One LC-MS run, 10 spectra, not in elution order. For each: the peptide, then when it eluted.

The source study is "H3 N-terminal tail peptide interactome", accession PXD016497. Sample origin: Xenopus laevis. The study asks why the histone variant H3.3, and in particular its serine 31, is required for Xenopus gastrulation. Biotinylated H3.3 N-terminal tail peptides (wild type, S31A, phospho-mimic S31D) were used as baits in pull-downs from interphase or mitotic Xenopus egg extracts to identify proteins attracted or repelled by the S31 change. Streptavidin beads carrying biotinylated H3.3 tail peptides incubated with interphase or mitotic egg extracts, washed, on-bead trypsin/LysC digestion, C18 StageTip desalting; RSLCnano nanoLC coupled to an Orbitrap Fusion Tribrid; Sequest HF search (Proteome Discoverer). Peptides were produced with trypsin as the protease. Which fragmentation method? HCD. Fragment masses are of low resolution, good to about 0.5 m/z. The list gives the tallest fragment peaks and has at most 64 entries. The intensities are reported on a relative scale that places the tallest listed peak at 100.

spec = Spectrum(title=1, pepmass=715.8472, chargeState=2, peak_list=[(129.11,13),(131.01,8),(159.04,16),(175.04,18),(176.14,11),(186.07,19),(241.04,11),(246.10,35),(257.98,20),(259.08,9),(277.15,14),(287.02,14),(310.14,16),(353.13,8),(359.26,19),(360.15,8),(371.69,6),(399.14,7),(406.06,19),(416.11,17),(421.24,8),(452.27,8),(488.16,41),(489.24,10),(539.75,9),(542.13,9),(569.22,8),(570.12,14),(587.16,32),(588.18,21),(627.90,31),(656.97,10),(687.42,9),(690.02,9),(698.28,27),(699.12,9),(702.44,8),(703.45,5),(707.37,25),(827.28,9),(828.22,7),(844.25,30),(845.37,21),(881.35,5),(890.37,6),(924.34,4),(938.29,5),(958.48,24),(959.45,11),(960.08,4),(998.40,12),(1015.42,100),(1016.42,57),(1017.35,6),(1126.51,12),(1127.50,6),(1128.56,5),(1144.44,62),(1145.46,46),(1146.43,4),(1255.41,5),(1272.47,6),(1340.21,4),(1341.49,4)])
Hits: {"TGQEGNQEVEIAR": "99%"}
Labelled peaks:
- 175.04: y1
- 246.10: y2
- 359.26: y3
- 488.16: y4
- 958.48: y8
- 1015.42: y9
- 1144.44: y10
- 1272.47: y11
- 159.04: b2
- 287.02: b3
- 416.11: b4
- 587.16: b6
- 844.25: b8
- 998.40: y9-NH3
- 1126.51: y10-H2O
- 1255.41: y11-NH3
- 627.90: y11-H2O^2
- 399.14: b4-NH3
- 570.12: b6-NH3
- 827.28: b8-NH3
- 131.01: a2
- 698.28: y6-H2O or b7-NH3
- 489.24: y4 M+1
- 959.45: y8 M+1
- 1016.42: y9 M+1
- 1145.46: y10 M+1
Elution time: 18.9 minutes

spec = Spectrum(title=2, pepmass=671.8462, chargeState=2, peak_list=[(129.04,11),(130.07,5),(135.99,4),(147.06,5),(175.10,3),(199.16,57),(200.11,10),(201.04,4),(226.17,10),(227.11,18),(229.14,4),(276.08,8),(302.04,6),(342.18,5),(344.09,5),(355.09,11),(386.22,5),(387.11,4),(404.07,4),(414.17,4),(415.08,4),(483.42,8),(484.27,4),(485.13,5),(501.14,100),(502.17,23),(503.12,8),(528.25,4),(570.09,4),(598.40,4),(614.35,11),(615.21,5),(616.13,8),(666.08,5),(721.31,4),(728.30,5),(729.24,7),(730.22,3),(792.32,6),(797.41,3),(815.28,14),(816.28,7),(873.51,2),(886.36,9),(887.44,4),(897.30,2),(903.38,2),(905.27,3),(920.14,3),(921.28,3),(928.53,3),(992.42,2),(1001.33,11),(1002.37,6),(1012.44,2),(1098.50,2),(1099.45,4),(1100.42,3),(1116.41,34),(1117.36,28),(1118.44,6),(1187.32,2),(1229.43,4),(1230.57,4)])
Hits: {"LLDDASNIPQEK": "99%"}
Labelled peaks:
- 147.06: y1
- 276.08: y2
- 404.07: y3
- 501.14: y4
- 614.35: y5
- 728.30: y6
- 815.28: y7
- 886.36: y8
- 1001.33: y9
- 1116.41: y10
- 1229.43: y11
- 227.11: b2
- 342.18: b3
- 528.25: b5
- 729.24: b7
- 129.04: y1-H2O
- 797.41: y7-H2O
- 1098.50: y10-H2O
- 1099.45: y10-NH3
- 921.28: b9-H2O
- 199.16: a2
- 502.17: y4 M+1
- 730.22: b7 M+1
- 816.28: y7 M+1
- 887.44: y8 M+1
- 1002.37: y9 M+1
- 1100.42: y10-NH3 M+1
- 1117.36: y10 M+1
Elution time: 39.1 minutes

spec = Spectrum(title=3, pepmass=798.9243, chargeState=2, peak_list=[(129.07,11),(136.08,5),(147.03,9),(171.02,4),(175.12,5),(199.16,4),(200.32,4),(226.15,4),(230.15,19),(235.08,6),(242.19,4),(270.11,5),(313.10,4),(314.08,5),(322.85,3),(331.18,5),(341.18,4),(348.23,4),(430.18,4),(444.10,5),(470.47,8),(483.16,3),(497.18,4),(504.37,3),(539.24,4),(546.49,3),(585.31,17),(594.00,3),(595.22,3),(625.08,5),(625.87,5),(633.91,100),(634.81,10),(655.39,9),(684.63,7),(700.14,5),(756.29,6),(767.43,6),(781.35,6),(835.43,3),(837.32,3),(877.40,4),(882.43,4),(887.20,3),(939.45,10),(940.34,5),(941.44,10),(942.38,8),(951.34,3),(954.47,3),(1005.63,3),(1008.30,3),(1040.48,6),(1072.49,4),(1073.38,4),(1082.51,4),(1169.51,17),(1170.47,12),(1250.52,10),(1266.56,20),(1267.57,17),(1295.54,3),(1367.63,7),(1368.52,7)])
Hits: {"TQTPPMGQTPQLGLK": "99%"}
Labelled peaks:
- 147.03: y1
- 430.18: y4
- 655.39: y6
- 756.29: y7
- 941.44: y9
- 1072.49: y10
- 1169.51: y11
- 585.31: y11^2
- 1266.56: y12
- 633.91: y12^2
- 1367.63: y13
- 230.15: b2
- 331.18: b3
- 942.38: b9
- 129.07: y1-H2O
- 242.19: y2-H2O
- 313.10: b3-H2O
- 314.08: b3-NH3
- 497.18: a5
- 1170.47: y11 M+1
- 1267.57: y12 M+1
- 1368.52: y13 M+1
Elution time: 52.2 minutes

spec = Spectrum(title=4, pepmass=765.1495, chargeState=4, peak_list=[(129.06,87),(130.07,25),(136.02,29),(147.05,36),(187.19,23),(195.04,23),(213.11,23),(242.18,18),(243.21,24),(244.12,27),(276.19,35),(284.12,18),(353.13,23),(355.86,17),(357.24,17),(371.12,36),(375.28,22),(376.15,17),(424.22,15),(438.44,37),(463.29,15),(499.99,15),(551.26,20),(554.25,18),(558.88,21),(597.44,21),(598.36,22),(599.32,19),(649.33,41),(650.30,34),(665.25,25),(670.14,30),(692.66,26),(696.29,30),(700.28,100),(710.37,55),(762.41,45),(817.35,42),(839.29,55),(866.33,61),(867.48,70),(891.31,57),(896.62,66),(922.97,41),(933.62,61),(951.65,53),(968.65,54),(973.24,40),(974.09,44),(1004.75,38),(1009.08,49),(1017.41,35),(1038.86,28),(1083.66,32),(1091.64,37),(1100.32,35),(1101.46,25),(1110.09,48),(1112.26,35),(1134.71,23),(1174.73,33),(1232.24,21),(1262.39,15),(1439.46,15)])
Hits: {"KIEPELESDATITSHDGSTNGLINFIKK": "99%"}
Labelled peaks:
- 147.05: y1
- 195.04: y3^2
- 649.33: y5
- 762.41: y6
- 438.44: y7^2
- 866.33: y16^2
- 922.97: y17^2
- 973.24: y18^2
- 1009.08: y19^2
- 1110.09: y21^2
- 1174.73: y22^2
- 896.62: y25^3
- 242.18: b2
- 371.12: b3
- 710.37: b6
- 355.86: b6^2
- 839.29: b7
- 551.26: b15^3
- 1262.39: b24^2
- 129.06: y1-H2O
- 353.13: b3-H2O
- 817.35: b15-H2O^2
Elution time: 64.7 minutes

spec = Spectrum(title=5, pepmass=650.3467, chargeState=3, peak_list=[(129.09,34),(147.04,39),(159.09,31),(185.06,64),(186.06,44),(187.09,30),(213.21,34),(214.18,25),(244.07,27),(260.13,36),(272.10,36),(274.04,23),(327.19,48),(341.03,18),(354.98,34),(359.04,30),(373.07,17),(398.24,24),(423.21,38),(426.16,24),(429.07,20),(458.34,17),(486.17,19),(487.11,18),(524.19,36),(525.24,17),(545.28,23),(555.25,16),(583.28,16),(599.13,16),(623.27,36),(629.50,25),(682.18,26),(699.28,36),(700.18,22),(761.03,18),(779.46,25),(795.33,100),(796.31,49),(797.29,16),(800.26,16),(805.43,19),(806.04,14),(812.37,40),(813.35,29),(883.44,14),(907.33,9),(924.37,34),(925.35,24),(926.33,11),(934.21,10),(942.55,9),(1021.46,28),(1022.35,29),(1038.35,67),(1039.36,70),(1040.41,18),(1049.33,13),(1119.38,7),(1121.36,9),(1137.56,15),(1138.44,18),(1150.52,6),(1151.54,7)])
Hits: {"VLNVSGELVNEGDVTYIK": "99%"}
Labelled peaks:
- 147.04: y1
- 260.13: y2
- 423.21: y3
- 524.19: y4
- 623.27: y5
- 795.33: y7
- 924.37: y8
- 1038.35: y9
- 1137.56: y10
- 213.21: b2
- 327.19: b3
- 426.16: b4
- 699.28: b7
- 812.37: b8
- 129.09: y1-H2O
- 907.33: y8-NH3
- 1119.38: y10-H2O
- 185.06: a2
- 398.24: a4 or y7^2
- 796.31: y7 M+1
Elution time: 78.5 minutes

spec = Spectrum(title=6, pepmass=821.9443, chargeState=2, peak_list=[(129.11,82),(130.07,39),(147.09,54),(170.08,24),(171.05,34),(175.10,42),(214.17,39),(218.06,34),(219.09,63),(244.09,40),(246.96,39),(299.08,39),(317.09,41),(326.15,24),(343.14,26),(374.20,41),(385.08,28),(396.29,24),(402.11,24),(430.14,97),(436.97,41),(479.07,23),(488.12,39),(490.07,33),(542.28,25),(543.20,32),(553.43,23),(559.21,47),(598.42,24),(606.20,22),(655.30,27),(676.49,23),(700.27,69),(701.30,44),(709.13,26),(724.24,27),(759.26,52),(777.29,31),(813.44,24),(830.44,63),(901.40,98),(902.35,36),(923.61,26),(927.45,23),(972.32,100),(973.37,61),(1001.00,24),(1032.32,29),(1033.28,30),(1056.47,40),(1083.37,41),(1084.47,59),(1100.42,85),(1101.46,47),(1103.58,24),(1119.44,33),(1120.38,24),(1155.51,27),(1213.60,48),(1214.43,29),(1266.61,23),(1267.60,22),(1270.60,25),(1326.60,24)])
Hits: {"STQLLQAAAAEANLNK": "99%"}
Labelled peaks:
- 147.09: y1
- 374.20: y3
- 488.12: y4
- 559.21: y5
- 759.26: y7
- 830.44: y8
- 901.40: y9
- 972.32: y10
- 1100.42: y11
- 1213.60: y12
- 1326.60: y13
- 317.09: b3
- 430.14: b4
- 543.20: b5
- 1084.47: b11
- 1155.51: b12
- 129.11: y1-H2O
- 598.42: y12-H2O^2
- 171.05: b2-H2O
- 299.08: b3-H2O
- 724.24: b7-H2O
- 402.11: a4
- 927.45: a10
- 902.35: y9 M+1
- 973.37: y10 M+1
- 1101.46: y11 M+1
- 1214.43: y12 M+1
Elution time: 61.7 minutes

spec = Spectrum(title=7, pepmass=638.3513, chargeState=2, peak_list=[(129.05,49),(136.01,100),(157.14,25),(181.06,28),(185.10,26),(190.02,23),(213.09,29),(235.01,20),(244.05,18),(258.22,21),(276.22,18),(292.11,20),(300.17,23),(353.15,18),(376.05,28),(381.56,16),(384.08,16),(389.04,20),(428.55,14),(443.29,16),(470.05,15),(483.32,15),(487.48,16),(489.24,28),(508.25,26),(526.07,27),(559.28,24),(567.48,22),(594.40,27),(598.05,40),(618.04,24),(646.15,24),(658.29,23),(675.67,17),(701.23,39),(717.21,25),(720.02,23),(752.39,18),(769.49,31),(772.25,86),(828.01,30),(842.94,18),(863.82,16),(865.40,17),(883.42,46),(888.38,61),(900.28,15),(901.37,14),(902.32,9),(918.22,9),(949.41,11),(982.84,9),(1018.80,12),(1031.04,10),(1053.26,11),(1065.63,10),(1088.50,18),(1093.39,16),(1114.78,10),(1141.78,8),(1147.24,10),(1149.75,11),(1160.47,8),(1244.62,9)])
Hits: {"(ac)-AVYQAAAGILEK": "99%"}
Labelled peaks:
- 276.22: y2
- 389.04: y3
- 559.28: y5
- 701.23: y7
- 772.25: y8
- 900.28: y9
- 213.09: b2
- 376.05: b3
- 646.15: b6
- 717.21: b7
- 129.05: y1-H2O
- 883.42: y9-NH3
- 185.10: a2
- 136.01: imm(Y)
Elution time: 101.1 minutes

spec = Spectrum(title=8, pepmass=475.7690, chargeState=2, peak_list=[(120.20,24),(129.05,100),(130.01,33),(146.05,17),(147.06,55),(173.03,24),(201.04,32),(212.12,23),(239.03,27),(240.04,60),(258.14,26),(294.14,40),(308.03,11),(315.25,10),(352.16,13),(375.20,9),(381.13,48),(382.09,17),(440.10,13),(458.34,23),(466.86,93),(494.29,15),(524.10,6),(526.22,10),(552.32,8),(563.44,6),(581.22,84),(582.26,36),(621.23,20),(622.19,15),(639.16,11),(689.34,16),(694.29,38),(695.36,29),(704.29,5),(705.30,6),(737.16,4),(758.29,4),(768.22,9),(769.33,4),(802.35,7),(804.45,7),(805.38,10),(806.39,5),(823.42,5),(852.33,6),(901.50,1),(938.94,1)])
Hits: {"QQISLSFK": "99%"}
Labelled peaks:
- 147.06: y1
- 294.14: y2
- 381.13: y3
- 494.29: y4
- 581.22: y5
- 694.29: y6
- 129.05: y1-H2O
- 805.38: y7-NH3
- 239.03: b2-H2O
- 240.04: b2-NH3
- 352.16: b3-H2O
- 440.10: b4-NH3
- 552.32: b5-H2O
- 466.86: p-H2O^2
- 382.09: y3 M+1
- 582.26: y5 M+1
- 806.39: y7-NH3 M+1
Elution time: 42.8 minutes

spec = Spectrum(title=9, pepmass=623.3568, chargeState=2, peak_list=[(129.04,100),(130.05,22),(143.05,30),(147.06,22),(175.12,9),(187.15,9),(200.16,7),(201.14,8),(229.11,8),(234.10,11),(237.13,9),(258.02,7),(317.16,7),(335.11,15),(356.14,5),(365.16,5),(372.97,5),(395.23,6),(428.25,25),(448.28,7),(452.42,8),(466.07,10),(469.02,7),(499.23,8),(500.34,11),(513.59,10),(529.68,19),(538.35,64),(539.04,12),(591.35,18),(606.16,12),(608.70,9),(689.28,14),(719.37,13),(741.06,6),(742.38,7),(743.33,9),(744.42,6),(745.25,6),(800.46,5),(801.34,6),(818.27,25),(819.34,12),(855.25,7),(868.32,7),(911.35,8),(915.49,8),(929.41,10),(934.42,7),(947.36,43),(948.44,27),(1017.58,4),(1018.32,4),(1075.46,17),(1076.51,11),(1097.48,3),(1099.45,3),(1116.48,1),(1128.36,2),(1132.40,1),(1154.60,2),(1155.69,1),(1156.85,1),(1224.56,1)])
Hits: {"GIKEELQLTSK": "99%"}
Labelled peaks:
- 147.06: y1
- 234.10: y2
- 335.11: y3
- 448.28: y4
- 689.28: y6
- 818.27: y7
- 947.36: y8
- 1075.46: y9
- 538.35: y9^2
- 428.25: b4
- 911.35: b8
- 1099.45: b10
- 129.04: y1-H2O
- 317.16: y3-H2O
- 800.46: y7-H2O
- 801.34: y7-NH3
- 929.41: y8-H2O
- 143.05: a2
- 819.34: y7 M+1
- 948.44: y8 M+1
- 1076.51: y9 M+1
Elution time: 29.4 minutes

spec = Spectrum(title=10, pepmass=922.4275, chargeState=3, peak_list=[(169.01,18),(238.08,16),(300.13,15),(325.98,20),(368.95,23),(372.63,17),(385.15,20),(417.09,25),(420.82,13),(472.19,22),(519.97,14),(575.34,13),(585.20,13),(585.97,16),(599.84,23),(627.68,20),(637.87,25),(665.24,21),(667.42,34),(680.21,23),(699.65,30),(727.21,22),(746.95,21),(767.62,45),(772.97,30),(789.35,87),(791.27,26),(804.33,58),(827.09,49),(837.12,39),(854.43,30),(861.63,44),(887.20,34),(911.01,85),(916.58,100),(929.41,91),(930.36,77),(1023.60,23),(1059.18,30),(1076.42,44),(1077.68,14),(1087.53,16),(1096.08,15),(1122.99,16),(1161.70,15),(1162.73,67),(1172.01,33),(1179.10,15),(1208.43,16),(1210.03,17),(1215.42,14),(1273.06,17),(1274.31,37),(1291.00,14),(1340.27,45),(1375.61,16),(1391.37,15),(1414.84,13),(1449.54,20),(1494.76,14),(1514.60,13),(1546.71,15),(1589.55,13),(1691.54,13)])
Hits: {"GQGSLGDKDPLADHTNTEPEGATGNQR": "99%"}
Labelled peaks:
- 417.09: y3
- 575.34: y5
- 929.41: y9
- 1076.42: y20^2
- 1291.00: y25^2
- 372.63: b8^2
- 627.68: b13^2
- 746.95: b15^2
- 804.33: b16^2
- 854.43: b17^2
- 1096.08: b22^2
- 169.01: b2-NH3
- 472.19: a6
- 916.58: p-H2O^3
Elution time: 24.7 minutes